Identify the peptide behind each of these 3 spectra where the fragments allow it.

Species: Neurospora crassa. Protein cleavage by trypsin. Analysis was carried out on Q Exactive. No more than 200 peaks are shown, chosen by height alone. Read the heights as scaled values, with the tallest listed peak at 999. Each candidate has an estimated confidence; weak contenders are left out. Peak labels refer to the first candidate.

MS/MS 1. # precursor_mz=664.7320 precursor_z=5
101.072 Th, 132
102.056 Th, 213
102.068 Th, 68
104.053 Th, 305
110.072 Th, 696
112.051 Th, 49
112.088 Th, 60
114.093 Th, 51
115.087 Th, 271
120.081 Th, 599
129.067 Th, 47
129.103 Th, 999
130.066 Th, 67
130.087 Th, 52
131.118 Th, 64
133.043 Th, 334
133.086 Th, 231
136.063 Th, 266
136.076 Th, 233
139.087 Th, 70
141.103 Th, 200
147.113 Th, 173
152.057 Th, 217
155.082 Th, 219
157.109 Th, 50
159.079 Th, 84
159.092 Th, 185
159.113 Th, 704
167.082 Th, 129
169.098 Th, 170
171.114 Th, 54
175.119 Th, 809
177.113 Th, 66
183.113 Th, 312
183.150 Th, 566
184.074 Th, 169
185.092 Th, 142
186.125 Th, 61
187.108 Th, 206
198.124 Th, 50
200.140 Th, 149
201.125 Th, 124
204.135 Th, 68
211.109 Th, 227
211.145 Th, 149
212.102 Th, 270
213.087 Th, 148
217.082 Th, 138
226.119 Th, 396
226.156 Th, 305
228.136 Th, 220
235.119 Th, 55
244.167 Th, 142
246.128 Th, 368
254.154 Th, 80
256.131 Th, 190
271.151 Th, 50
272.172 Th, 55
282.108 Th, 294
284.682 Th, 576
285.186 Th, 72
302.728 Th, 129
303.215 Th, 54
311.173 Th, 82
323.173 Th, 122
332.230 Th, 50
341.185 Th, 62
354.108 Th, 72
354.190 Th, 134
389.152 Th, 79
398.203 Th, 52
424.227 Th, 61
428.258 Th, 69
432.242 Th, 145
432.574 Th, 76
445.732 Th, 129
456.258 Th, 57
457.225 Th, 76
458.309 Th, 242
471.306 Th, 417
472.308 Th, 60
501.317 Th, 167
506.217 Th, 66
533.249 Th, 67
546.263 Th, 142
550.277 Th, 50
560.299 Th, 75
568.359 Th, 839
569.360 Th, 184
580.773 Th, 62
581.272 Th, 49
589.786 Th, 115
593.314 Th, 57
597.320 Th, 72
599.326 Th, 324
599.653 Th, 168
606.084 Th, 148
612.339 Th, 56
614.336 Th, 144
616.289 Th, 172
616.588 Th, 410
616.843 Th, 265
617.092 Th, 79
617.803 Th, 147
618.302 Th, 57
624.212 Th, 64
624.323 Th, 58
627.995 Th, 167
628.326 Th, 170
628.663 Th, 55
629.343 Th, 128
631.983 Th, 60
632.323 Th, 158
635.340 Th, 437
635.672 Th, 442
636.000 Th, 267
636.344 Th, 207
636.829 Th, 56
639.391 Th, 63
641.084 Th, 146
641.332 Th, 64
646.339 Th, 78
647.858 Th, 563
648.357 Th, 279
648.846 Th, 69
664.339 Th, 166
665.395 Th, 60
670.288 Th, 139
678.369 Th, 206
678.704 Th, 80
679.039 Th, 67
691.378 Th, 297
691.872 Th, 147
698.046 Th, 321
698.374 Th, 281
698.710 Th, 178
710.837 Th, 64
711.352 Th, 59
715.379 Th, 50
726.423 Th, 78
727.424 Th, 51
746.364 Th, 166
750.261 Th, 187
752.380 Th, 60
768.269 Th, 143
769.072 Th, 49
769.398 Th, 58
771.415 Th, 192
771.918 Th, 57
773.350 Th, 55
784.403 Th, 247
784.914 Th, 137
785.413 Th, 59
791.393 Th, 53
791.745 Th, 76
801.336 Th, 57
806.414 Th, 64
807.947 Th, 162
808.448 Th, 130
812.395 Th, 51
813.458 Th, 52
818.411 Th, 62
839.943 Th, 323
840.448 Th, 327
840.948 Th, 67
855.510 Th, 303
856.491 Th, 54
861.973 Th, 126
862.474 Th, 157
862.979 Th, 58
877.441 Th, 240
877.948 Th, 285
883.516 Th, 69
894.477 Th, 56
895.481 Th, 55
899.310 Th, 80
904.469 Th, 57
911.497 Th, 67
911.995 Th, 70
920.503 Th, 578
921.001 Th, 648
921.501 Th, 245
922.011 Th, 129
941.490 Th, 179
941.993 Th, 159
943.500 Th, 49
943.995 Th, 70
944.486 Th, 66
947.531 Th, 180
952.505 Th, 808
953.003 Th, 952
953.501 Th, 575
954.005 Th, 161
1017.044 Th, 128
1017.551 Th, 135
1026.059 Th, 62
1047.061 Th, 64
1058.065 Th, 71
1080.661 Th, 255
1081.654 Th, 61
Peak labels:
ion	m/z
y(1) +R	175.119
y(2) +K	303.215
y(4) +PA	471.306
y(5) +P	568.359
y(5)(2+)	284.682
y(6) +A	639.391
y(7) +S	726.423
y(8) +S	813.458
y(13)(2+)	636.829
y(15)(2+) +IR	771.415
y(16)(2+) +H	839.943
y(16)(3+)	560.299
y(18)(2+) +PQ	952.505
y(18)(3+)	635.340
y(23)(3+)	791.745
b(2) +IN	228.136
y(1)-H2O	157.109
y(16)-CH4SO(2+)	807.947
y(18)-CH4SO(2+)	920.503
y(18)-H2O(2+)	943.500
y(18)-NH3(2+)	943.995
b(2)-NH3	211.109
a(2)	200.140
GTP internal	256.131
PM[Oxidation]SG internal	389.152
immonium Q	101.072
immonium M	104.053
immonium H	110.072
immonium R-NH3	112.088
y(5)(2+) isotope	285.186
y(4) isotope	472.308
y(5) isotope	569.360
y(18)(3+) isotope	635.672
y(7) isotope	727.424
y(15)(2+) isotope	771.918
y(16)-CH4SO(2+) isotope	808.448
y(16)(2+) isotope	840.448
y(16)(2+) 2nd isotope	840.948
y(18)-CH4SO(2+) isotope	921.001
y(18)-CH4SO(2+) 2nd isotope	921.501
y(18)-CH4SO(2+) 3rd isotope	922.011
y(18)(2+) isotope	953.003
y(18)(2+) 2nd isotope	953.501
y(18)(2+) 3rd isotope	954.005
Assignment: INGTST[Phospho]PHGTGTPIPQHIRPM[Oxidation]SGASSAPPAKR isolated at M+2
Confidence: 0.30
Runners-up: INGTSTPHGTGT[Phospho]PIPQHIRPM[Oxidation]SGASSAPPAKR isolated at M+2 (confidence 0.25); INGTS[Phospho]TPHGTGTPIPQHIRPM[Oxidation]SGASSAPPAKR isolated at M+2 (confidence 0.15); INGT[Phospho]STPHGTGTPIPQHIRPM[Oxidation]SGASSAPPAKR isolated at M+2 (confidence 0.10)

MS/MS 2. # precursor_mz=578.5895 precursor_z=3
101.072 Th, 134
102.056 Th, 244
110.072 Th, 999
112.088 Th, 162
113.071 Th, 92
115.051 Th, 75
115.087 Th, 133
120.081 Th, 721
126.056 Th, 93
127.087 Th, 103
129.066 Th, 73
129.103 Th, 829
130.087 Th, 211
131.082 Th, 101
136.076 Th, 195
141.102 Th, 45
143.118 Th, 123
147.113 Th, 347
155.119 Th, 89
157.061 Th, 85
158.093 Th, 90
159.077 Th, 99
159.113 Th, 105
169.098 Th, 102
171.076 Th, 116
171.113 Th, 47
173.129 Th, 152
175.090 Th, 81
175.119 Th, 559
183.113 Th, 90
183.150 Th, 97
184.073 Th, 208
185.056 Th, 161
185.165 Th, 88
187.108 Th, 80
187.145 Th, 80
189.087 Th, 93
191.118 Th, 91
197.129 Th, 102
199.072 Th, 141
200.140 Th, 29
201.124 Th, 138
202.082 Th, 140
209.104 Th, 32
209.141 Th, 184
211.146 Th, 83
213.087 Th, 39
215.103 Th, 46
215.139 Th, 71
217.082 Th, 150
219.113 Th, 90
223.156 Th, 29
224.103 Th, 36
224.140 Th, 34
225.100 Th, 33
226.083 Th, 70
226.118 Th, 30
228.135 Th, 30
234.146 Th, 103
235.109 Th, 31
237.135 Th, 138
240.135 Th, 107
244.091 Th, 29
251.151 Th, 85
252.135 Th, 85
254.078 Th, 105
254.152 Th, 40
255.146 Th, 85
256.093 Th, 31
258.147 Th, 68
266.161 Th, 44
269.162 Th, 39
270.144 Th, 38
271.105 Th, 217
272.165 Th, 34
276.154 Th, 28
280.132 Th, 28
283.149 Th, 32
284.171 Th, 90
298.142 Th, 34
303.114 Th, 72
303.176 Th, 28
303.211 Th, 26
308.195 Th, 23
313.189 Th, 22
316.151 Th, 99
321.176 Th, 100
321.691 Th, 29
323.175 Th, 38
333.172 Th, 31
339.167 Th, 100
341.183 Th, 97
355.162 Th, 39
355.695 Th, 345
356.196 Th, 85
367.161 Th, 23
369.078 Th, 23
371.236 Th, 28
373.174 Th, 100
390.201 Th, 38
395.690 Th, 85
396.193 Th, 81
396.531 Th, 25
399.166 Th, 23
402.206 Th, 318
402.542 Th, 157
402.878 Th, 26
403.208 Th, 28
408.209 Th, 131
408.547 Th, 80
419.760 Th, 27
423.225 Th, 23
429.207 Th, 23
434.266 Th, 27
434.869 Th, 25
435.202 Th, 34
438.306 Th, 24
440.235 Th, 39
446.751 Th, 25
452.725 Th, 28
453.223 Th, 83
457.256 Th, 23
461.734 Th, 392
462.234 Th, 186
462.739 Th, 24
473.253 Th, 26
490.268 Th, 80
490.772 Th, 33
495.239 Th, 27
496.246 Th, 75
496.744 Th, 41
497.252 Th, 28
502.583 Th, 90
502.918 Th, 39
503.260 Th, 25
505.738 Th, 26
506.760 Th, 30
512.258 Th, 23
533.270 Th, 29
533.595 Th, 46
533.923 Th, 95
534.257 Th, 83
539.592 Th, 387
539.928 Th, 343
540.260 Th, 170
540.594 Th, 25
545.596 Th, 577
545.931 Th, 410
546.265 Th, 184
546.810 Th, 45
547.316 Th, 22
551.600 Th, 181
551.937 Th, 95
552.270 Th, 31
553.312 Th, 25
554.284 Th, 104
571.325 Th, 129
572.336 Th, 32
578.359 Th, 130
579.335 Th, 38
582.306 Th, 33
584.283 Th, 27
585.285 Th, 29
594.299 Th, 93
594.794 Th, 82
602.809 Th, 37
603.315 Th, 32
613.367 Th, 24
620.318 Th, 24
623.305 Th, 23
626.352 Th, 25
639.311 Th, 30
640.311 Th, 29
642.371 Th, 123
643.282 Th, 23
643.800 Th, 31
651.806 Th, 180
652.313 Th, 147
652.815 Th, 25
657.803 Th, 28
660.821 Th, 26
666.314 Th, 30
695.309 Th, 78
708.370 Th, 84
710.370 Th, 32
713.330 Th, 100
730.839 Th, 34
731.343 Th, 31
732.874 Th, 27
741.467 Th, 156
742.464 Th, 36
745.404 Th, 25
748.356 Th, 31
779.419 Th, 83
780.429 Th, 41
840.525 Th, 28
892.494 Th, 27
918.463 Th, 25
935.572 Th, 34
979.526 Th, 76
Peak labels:
ion	m/z
y(1) +R	175.119
y(2) +Q	303.176
y(3) +H	440.235
y(4) +N	554.284
y(5)(2+) +R	355.695
y(7)(2+) +PD	461.734
b(2) +ES	217.082
b(3) +V	316.151
y(1)-NH3	158.093
y(7)-H2O(2+)	452.725
y(7)-NH3(2+)	453.223
y(8)-H3PO4(2+)	496.246
y(10)-H3PO4(2+)	602.809
y(10)-NH3(2+)	643.282
b(2)-H2O	199.072
b(3)-H2O	298.142
b(13)-H3PO4(2+)	730.839
a(1)	102.056
a(2)	189.087
precursor-H3PO4(3+)	545.596
RNH internal	408.209
immonium Q	101.072
immonium H	110.072
immonium R-NH3	112.088
y(5)(2+) isotope	356.196
y(7)(2+) isotope	462.234
y(7)(2+) 2nd isotope	462.739
y(8)-H3PO4(2+) isotope	496.744
precursor-H3PO4(3+) isotope	545.931
precursor-H3PO4(3+) 2nd isotope	546.265
y(10)-H3PO4(2+) isotope	603.315
b(13)-H3PO4(2+) isotope	731.343
Assignment: ESVDGRS[Phospho]PDRNHQR isolated at M+1
Confidence: 0.99
PTMs: phosphorylation on S7
Explained intensity: 29%
Bond coverage: 8 of 13
Residues whose order the peaks leave open: E1-S2, D4-S7, P8-D9

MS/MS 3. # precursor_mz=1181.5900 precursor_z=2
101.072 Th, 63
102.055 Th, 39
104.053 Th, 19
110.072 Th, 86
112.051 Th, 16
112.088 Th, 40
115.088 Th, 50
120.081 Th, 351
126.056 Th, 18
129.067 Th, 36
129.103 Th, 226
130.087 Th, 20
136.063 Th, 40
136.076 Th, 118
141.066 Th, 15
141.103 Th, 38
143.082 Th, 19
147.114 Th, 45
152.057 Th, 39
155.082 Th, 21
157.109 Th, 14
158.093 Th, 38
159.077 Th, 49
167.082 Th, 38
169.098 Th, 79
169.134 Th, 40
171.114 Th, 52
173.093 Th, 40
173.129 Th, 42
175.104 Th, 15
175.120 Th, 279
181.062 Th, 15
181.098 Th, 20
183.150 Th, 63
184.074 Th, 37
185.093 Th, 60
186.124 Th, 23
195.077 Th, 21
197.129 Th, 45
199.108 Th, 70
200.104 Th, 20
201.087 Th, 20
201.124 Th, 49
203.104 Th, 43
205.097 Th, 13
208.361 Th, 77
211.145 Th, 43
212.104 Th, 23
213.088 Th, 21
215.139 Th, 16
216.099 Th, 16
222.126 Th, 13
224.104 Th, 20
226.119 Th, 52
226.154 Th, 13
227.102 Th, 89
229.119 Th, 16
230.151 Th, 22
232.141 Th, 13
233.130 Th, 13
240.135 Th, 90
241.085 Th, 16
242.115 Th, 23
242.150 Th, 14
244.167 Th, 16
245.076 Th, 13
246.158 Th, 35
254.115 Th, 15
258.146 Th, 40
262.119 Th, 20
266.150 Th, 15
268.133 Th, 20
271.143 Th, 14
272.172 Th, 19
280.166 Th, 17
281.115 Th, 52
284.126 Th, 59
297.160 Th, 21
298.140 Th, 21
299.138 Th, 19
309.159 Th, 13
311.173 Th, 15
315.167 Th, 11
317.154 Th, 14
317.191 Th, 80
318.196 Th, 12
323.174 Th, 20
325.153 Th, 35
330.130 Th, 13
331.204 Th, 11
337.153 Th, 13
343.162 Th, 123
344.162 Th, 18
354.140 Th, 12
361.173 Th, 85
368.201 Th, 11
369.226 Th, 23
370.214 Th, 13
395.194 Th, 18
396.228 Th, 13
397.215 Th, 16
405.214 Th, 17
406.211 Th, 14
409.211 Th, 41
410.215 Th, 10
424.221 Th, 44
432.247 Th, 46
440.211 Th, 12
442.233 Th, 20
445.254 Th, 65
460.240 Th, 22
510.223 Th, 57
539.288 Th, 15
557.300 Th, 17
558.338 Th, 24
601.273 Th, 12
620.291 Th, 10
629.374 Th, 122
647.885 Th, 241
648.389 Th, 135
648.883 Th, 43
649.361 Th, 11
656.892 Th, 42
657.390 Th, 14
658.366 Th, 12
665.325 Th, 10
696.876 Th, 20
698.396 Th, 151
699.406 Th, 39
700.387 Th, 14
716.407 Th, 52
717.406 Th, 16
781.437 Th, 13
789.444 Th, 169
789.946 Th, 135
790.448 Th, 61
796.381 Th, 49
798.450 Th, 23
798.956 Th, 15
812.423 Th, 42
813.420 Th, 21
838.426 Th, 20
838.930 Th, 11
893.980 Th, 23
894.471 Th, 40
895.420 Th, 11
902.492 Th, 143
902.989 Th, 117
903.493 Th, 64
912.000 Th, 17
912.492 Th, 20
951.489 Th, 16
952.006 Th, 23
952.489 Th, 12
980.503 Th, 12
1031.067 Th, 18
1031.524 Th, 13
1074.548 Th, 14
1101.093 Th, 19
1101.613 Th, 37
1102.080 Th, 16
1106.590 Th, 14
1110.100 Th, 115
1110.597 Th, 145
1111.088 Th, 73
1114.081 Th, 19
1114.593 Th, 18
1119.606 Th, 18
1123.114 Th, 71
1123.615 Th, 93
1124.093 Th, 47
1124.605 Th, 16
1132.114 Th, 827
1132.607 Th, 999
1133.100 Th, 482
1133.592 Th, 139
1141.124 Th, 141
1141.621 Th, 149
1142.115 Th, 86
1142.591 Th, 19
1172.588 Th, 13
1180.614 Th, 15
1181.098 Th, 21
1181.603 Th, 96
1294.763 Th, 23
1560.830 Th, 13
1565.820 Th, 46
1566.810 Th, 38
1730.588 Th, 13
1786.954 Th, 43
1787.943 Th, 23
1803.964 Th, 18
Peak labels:
ion	m/z
y(1) +R	175.120
y(2) +A	246.158
y(3) +A	317.191
y(4) +Q	445.254
y(5) +L	558.338
y(6) +A	629.374
y(7) +S[Phospho]	796.381
y(12)(2+)	696.876
y(15)(2+) +PAD	838.426
y(17)(2+) +PE	951.489
b(2) +TT	203.104
b(4) +TG	361.173
b(5) +V	460.240
b(6) +P	557.300
b(15)	1565.820
y(1)-H2O	157.109
y(1)-NH3	158.093
y(7)-H3PO4	698.396
y(9)-H3PO4	912.492
y(12)-H3PO4	1294.763
y(12)-H3PO4(2+)	647.885
y(15)-H3PO4(2+)	789.444
y(17)-H3PO4	1803.964
y(17)-H3PO4(2+)	902.492
y(20)-H3PO4(2+)	1031.067
b(2)-H2O	185.093
b(4)-H2O	343.162
b(5)-H2O	442.233
b(6)-H2O	539.288
a(5)	432.247
precursor-H3PO4(2+)	1132.114
precursor-NH3(2+)	1172.588
precursor(2+)	1181.098
AA-CO internal	115.088
TG-H2O internal	141.066
PA-CO internal	141.103
AA internal	143.082
TG internal	159.077
PA internal	169.098
VP-CO internal	169.134
VP internal	197.129
PE-CO internal	199.108
QA internal	200.104
DL-CO internal	201.124
PE internal	227.102
DL internal	229.119
TGV-H2O internal	240.135
LQ internal	242.150
TGV internal	258.146
QAA internal	271.143
PAD internal	284.126
EPA internal	298.140
PEPA internal	395.194
PEPAD internal	510.223
immonium Q	101.072
immonium E	102.055
immonium R-NH3	112.088
y(3) isotope	318.196
b(4)-H2O isotope	344.162
y(12)-H3PO4(2+) isotope	648.389
y(15)-H3PO4(2+) isotope	789.946
y(15)-H3PO4(2+) 2nd isotope	790.448
y(15)(2+) isotope	838.930
y(17)-H3PO4(2+) isotope	902.989
y(17)-H3PO4(2+) 2nd isotope	903.493
precursor-H3PO4(2+) isotope	1132.607
precursor-H3PO4(2+) 2nd isotope	1133.100
precursor-H3PO4(2+) 3rd isotope	1133.592
precursor(2+) isotope	1181.603
b(15) isotope	1566.810
Assignment: TTTGVPEPADLLRVDS[Phospho]ALQAAR isolated at M+1
Confidence: 0.99
PTMs: phosphorylation on S16
Explained intensity: 60%
Bond coverage: 13 of 21
Residues whose order the peaks leave open: T3-G4, P8-D10, L11-D15